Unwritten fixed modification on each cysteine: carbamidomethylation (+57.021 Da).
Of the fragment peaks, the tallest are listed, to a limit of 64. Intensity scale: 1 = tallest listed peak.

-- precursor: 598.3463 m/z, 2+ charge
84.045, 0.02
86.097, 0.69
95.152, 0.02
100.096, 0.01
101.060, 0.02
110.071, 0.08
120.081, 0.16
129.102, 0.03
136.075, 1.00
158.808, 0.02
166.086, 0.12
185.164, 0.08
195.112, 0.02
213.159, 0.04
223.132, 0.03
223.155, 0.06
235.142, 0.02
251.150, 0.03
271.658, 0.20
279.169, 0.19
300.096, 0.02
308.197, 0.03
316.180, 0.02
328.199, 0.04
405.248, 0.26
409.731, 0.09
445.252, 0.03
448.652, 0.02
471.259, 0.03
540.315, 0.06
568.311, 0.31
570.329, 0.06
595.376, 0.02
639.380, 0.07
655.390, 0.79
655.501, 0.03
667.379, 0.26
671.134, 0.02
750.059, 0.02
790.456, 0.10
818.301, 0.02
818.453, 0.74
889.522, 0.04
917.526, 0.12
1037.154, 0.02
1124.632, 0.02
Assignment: HLPPPLYVLF
Chance of being right: 0.99
Mods: none; Calculated mass: 1194.6801 Da; Mass error: -1.7 ppm; Explained intensity: 92%; Protein match: THO complex subunit 5 homolog (Thoc5, Q8BKT7); Protein positions: 263-272; Organism: Mus musculus
Interpreted peaks:
y1: 166.09
y2: 279.17
b2: 251.15
b4: 445.25
b5++: 271.66
b6: 655.39
b6++: 328.20
b7: 818.45
b7++: 409.73
b8: 917.53
a2: 223.16
a7: 790.46
a8: 889.52
VL-CO internal: 185.16
PP internal: 195.11
VL internal: 213.16
LPP internal: 308.20
LPPP internal: 405.25
PPLY internal: 471.26
PPPLY internal: 568.31
PPLYV internal: 570.33
PPPLYV internal: 667.38
imm. L/I: 86.10
imm. H: 110.07
imm. F: 120.08
imm. Y: 136.08

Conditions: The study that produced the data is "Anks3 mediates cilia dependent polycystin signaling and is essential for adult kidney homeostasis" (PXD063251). The biological material was derived from Mus musculus. Anti-Anks3 immunoprecipitation with Protein G magnetic beads; SDS-PAGE, 75 kDa band excised, in-gel reduction, alkylation and trypsin digestion; nanoACQUITY C18 nanoLC, Orbitrap HCD MS/MS, label-free quantitation, triplicate injections. Sample conditions: strain: Pkd1 flox/flox; Pax8rtTA; TetOCre; material: primary kidney cell culture; extract: anti-Anks3 immunoprecipitate, 75 kDa gel band. The digesting enzyme was trypsin. MS/MS acquired on Q Exactive Plus.